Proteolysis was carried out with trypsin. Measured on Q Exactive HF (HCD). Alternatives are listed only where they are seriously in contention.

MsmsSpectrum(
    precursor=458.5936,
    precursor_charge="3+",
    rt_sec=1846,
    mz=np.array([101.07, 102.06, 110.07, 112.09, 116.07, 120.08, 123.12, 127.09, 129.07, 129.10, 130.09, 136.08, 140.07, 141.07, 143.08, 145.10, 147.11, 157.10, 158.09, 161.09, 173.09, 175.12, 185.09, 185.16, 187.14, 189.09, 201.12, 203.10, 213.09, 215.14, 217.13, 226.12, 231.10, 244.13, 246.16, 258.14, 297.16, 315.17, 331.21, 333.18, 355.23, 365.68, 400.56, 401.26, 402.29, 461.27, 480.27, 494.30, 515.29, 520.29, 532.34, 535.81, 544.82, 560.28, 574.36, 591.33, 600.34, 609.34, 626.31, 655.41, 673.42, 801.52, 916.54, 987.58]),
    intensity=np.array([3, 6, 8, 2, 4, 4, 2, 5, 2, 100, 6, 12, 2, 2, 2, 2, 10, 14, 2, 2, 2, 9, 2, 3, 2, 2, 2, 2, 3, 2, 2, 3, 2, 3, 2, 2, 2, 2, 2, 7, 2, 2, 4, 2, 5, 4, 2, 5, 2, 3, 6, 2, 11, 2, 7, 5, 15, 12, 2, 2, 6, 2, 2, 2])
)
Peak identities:
y1 147.11
y3 333.18
y4 461.27
y5 574.36
y6 673.42
y7 801.52
y7^2 401.26
y8 916.54
y9 987.58
y9^2 494.30
y10^2 544.82
y11^2 609.34
b2 157.10
y1-17 130.09
y3-18 315.17
y6-18 655.41
y10-18^2 535.81
y11-18^2 600.34
a2 129.10
a3 258.14
int(TA-28) 145.10
int(TA) 173.09
int(ET-28) 203.10
int(ET-18) 213.09
int(ET) 231.10
int(DK) 244.13
imm(E) 102.06
Hits:
#1 GVETADKVLKGEK (secure, 99%)
Formula: C59H104N16O21
Calculated mass: 1372.7562 Da
Bond coverage: 10 of 12
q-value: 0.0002
Observed mass: 1372.759 Da
Order not shown by the fragments: G1-V2, G11-E12